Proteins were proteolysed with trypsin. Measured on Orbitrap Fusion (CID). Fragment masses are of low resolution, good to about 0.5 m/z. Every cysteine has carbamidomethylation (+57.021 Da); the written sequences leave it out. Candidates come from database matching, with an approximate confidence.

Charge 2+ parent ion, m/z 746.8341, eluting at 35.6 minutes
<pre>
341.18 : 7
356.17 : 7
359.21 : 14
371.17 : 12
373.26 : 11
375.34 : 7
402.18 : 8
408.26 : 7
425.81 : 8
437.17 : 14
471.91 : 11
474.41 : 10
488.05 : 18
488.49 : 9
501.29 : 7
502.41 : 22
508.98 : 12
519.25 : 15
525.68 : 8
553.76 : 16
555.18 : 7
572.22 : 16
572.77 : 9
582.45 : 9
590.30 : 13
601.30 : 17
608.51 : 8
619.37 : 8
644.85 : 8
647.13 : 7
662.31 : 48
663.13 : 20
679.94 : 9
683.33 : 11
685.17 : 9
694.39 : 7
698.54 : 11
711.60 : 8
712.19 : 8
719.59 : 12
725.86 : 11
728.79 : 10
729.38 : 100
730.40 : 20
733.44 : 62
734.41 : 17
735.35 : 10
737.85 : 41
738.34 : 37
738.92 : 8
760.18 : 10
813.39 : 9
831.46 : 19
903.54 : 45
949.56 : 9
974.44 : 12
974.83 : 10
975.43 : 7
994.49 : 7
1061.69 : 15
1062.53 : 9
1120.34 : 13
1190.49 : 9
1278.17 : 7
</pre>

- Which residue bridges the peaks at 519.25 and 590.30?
  That is a gap of 71.05, so it matches alanine (A) (residue mass 71.04).

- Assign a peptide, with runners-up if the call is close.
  {"GGTSESAGLACEPTR": "99%"}

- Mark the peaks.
  373.26 [y3], 502.41 [y4], 662.31 [y5], 733.44 [y6], 903.54 [y8], 974.44 [y9], 488.05 [y9++], 1061.69 [y10], 1190.49 [y11], 519.25 [b6], 590.30 [b7], 831.46 [b10], 356.17 [y3-NH3], 501.29 [b6-H2O], 572.22 [b7-H2O], 813.39 [b10-H2O], 619.37 [a8], 737.85 [prec-H2O++], 663.13 [y5 13C], 734.41 [y6 13C], 1062.53 [y10 13C]

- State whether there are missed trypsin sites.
  It has none.

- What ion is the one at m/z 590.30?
  m/z 590.30 is assigned as b7, that is, the first 7 residues (GGTSESA), charge 1+.

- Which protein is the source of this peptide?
  Uncharacterized protein (AB1Y20_005176, A0AB34J3J8), residues 115 to 129.

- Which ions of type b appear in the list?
  b6, b7 and b10.